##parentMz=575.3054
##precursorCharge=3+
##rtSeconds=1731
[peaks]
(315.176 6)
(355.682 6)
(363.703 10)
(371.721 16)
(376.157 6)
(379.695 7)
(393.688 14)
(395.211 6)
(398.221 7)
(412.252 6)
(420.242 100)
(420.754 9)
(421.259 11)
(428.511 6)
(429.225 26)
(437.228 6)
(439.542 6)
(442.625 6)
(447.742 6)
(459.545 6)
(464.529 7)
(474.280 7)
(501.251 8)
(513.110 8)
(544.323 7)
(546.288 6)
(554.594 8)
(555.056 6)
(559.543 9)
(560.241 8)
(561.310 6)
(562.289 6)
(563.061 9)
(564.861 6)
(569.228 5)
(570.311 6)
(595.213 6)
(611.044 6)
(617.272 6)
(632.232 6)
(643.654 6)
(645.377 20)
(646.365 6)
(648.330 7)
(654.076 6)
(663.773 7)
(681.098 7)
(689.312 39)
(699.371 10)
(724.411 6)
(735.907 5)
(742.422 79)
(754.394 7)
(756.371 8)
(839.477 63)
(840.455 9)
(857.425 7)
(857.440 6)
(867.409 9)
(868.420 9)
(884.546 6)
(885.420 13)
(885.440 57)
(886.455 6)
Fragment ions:
y7^2: 371.721
b7^2: 393.688
y8^2: 420.242
b4: 501.251
y5: 544.323
y6: 645.377
b6: 689.312
y7-H2O: 724.411
y7: 742.422
y8: 839.477
a8: 857.440
b8-H2O: 867.409
b8-NH3: 868.420
b8: 885.420
Leading candidate: GEKWMGPVPPTANARL (0.90)
Molecular formula: C77H122N22O21S | Mass error: +3.9 ppm | Bonds covered: 7 of 15 | Taxon: Mus musculus | Precursor neutral mass: 1722.894 Da

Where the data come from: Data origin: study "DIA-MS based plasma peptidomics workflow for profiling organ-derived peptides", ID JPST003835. The sample originates from Mus musculus. The peptides under study were measured in the absence of a protease digestion step. Data were collected on timsTOF HT.